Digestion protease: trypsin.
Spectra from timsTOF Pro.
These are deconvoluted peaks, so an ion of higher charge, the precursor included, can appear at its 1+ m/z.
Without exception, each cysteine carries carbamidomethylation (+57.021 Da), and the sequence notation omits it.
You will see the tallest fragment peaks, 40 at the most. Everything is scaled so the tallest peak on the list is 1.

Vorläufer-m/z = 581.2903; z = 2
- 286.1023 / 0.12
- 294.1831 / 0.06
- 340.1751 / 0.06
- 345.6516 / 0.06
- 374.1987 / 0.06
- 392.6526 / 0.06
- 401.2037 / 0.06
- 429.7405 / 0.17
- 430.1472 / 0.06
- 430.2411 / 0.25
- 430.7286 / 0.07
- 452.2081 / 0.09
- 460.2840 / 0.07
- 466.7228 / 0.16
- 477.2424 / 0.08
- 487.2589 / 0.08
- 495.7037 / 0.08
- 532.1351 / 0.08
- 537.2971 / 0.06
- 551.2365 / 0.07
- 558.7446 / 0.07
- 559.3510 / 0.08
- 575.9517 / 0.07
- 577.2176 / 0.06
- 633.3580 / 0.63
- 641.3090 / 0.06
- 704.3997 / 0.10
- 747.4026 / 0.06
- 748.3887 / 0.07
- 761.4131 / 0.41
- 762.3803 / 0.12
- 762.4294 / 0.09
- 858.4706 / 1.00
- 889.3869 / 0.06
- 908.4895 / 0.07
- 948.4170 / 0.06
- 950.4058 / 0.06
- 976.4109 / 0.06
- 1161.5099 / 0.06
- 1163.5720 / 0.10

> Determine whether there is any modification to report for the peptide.
Negative.

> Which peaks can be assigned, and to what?
| m/z | ion |
|---|---|
| 294.1831 | y2 |
| 633.3580 | y5 |
| 704.3997 | y6 |
| 761.4131 | y7 |
| 858.4706 | y8 |
| 429.7405 | y8(2+) |
| 286.1023 | b3-H2O |
| 487.2589 | internal-PEIF |

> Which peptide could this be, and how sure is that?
{"SSEPGAPEIFK": "99%"}

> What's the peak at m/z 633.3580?
mz=633.3580; ion=y5; description=the last 5 residues (PEIFK), charge 1+

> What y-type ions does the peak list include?
y2, y5, y6, y7 and y8.

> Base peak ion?
At m/z 858.4706: y8, corresponding to the last 8 residues (PGAPEIFK), charge 1+.

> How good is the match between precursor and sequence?
The computed m/z is 581.2930; the error is therefore -4.6 ppm.